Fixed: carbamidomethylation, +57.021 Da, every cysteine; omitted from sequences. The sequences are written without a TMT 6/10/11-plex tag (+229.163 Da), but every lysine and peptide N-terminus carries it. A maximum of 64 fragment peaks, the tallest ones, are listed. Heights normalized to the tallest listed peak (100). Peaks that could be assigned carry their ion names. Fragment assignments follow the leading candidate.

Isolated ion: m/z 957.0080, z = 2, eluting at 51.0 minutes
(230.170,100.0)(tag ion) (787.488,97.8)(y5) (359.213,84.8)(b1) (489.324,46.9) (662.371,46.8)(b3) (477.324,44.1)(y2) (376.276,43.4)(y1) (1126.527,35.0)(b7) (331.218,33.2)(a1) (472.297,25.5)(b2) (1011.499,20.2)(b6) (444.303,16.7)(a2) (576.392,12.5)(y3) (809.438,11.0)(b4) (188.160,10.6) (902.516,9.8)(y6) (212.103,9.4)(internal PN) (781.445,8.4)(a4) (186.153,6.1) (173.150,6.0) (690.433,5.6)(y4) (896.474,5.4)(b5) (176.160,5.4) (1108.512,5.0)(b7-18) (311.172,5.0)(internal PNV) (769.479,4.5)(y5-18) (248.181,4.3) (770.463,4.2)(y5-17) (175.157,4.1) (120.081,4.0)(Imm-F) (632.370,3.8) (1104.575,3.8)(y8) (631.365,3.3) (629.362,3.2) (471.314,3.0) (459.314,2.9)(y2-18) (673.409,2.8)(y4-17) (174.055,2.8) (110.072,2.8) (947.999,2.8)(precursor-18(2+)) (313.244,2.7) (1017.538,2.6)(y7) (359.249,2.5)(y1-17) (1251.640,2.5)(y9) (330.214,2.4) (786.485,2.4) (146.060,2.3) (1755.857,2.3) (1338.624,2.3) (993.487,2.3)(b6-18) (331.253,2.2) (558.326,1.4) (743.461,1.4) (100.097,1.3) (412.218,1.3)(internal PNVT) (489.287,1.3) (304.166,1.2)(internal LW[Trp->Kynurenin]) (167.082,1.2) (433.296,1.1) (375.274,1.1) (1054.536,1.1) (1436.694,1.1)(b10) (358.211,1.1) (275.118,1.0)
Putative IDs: {"ELW[Trp->Kynurenin]FSDDPNVTK": "good"}
Molecular formula: C81[13C]8H135N17[15N]2O27 | Calculated mass: 1911.9984 Da | Cleavages seen: 11 of 11 | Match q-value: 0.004 | Source protein: Apoptosis-inducing factor 1, mitochondrial (Aifm1, Q9Z0X1) | Position in protein: 177-188 | Protein's organism: Mus musculus | Precursor neutral mass: 1912.001 Da | Order taken from the database: none

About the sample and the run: Source species: Mus musculus. Muscle cryosections lysed in SDS, filter-aided digestion with trypsin, TMT10plex labelling, IPG-IEF pH 3.7-4.9 peptide fractionation; nanoLC C18 with DMSO/formic acid gradient, Q Exactive data-dependent top-5 HCD. Proteins were digested with trypsin. Note that the data were acquired on Q Exactive with HCD fragmentation.